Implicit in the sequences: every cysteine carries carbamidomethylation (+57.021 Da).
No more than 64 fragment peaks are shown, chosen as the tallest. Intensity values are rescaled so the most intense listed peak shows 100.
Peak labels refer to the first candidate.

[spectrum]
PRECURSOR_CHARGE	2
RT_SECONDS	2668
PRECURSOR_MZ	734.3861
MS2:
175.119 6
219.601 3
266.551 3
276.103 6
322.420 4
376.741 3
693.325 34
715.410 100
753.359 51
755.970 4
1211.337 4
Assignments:
ion	m/z
y(1)+	175.119
y(6)+	715.410
b(6)+	753.359
Leading candidate: HDDKEKLLADQR
Estimated confidence: 0.55
Measured neutral mass: 1466.758 Da

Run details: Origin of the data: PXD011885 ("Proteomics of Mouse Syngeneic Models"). The sample was prepared from Mus musculus. Experimental condition: strain: RENCA; tumor type: renal cancer; extract: membrane-enriched fraction. Proteins were digested with trypsin. Instrument used: Q Exactive. Fragmentation used: HCD.